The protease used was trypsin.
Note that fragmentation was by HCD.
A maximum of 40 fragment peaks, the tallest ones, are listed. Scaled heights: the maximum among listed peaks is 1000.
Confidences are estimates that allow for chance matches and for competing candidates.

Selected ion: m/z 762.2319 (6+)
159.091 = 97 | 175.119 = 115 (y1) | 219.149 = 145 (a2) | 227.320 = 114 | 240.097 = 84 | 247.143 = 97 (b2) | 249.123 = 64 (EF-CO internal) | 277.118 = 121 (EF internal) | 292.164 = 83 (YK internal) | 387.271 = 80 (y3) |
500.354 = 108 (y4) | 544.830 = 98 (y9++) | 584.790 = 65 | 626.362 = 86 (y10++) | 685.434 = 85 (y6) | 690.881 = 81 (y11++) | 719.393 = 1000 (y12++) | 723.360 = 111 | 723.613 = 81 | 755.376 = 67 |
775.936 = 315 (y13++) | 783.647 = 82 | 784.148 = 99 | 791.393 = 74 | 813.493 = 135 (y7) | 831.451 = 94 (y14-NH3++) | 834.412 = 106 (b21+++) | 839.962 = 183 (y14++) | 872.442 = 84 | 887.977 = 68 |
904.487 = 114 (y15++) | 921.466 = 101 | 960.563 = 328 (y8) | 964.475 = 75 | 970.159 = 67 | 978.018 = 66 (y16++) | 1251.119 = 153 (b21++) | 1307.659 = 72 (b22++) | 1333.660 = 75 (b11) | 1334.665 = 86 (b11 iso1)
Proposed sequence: VFDEFKPLVEEPQNLIKQNCELFEQLGEYKFQNALLVR
Posterior probability: 90%
Modifications: none; Chemical formula: C210H323N51O61S; Theoretical neutral mass: 4567.3461 Da; Precursor mass error: +0.4 ppm; Backbone bonds with an ion: 17 of 37; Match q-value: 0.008; Measured neutral mass: 4567.348 Da